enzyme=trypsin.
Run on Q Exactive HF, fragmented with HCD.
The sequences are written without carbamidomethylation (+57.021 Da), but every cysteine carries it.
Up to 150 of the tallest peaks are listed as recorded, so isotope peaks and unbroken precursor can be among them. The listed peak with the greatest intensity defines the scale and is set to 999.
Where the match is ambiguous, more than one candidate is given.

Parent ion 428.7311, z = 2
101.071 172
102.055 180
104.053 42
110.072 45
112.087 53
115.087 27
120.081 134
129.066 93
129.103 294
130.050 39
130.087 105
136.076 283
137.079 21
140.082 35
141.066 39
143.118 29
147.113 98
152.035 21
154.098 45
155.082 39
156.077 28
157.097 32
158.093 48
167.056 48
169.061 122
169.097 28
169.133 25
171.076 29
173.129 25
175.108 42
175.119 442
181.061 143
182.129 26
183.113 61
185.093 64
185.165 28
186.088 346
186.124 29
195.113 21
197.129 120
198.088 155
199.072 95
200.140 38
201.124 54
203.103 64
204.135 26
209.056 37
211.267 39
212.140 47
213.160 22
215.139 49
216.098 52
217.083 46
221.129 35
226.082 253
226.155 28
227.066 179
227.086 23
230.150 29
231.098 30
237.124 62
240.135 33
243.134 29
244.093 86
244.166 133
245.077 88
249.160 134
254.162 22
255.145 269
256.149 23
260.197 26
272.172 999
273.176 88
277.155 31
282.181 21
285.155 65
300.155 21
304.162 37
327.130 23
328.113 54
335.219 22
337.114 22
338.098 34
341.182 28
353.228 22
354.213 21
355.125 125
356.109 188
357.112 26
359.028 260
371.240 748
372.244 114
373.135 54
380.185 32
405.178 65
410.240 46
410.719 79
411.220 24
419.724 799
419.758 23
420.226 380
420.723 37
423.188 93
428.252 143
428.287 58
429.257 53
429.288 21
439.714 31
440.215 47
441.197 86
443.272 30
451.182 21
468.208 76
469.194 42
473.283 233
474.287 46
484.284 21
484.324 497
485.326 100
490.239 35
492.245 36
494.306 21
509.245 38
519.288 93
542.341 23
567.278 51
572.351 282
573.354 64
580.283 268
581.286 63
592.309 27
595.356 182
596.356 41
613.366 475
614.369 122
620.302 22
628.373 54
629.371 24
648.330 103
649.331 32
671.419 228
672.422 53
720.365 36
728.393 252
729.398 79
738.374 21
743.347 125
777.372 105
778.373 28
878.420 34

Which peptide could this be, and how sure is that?
QDEIVPR [secure]

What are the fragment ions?
y2 (272.172) | precursor-H2O 2+ (419.724) | y3 (371.240) | y4 (484.324) | y5 (613.366) | y1 (175.119) | precursor-H2O 2+ iso1 (420.226) | y2-NH3 (255.145) | b2-H2O (226.082) | y6 (728.393) | b3-NH3 (356.109) | y5-H2O (595.356) | imm(E) (102.055) | b2-NH3 (227.066) | a1 (101.071) | b3-H2O (355.125) | y5 iso1 (614.369) | int VP (197.129) | y3 iso1 (372.244) | y4 iso1 (485.326) | int DE (245.077) | y2 iso1 (273.176) | b2 (244.093) | y6 iso1 (729.398) | b4-H2O (468.208) | b3 (373.135) | imm(R-NH3) (112.087) | a2 (216.098) | b5-H2O (567.278) | int EI-CO (215.139) | y1-NH3 (158.093) | int DE-CO (217.083) | b4-NH3 (469.194) | y5-H2O iso1 (596.356) | precursor-H2O 2+ iso2 (420.723) | int EI (243.134) | int IV-CO (185.165) | b3-NH3 iso1 (357.112) | int VP-CO (169.133) | y2-NH3 iso1 (256.149) | b2-H2O iso1 (227.086) | y2-H2O (254.162) | int IV (213.160) | y3-H2O (353.228) | y3-NH3 (354.213)

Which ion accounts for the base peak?
The m/z 272.172 peak is y2, meaning the last 2 residues (PR), charge 1+.